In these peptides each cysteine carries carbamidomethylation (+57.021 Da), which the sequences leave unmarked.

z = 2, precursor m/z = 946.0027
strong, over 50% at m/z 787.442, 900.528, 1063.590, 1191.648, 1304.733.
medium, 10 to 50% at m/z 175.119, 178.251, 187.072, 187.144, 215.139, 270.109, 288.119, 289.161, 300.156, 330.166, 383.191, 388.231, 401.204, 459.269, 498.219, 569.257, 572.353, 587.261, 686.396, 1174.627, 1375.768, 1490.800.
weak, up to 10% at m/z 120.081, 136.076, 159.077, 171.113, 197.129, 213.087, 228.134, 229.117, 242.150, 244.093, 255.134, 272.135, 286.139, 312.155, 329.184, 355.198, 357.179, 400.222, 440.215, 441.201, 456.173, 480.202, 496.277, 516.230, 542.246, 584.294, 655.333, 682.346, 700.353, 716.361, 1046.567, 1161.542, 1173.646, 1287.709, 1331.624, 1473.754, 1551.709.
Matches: {"GETLDALQYLTNLAVNR": "99%"}
Share of listed intensity explained: 87% | Order not fixed by the main ion series: G1-E2
What each peak is: 175.119 [y1], 289.161 [y2], 388.231 [y3], 459.269 [y4], 572.353 [y5], 686.396 [y6], 787.442 [y7], 900.528 [y8], 1063.590 [y9], 1191.648 [y10], 1304.733 [y11], 1375.768 [y12], 1490.800 [y13], 187.072 [b2], 288.119 [b3], 401.204 [b4], 516.230 [b5], 587.261 [b6], 700.353 [b7], 272.135 [y2-NH3], 1046.567 [y9-NH3], 1173.646 [y10-H2O], 1174.627 [y10-NH3], 1287.709 [y11-NH3], 270.109 [b3-H2O], 383.191 [b4-H2O], 498.219 [b5-H2O], 569.257 [b6-H2O], 682.346 [b7-H2O], 159.077 [a2], 171.113 [int(AV)], 187.144 [int(TL-CO)], 197.129 [int(TL-H2O)], 215.139 [int(TL)], 228.134 [int(NL)], 229.117 [int(LD)], 242.150 [int(LQ)], 300.156 [int(LDA)], 312.155 [int(TLD-H2O)], 329.184 [int(LTN)], 330.166 [int(TLD)], 400.222 [int(TNLA)], 136.076 [Imm-Y]

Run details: Organism: Moorella thermoacetica ATCC 39073. Sample conditions: strain: ATCC 39073. Proteins were cut into peptides with trypsin. Mass spectrometer Orbitrap Fusion Lumos, fragmentation HCD.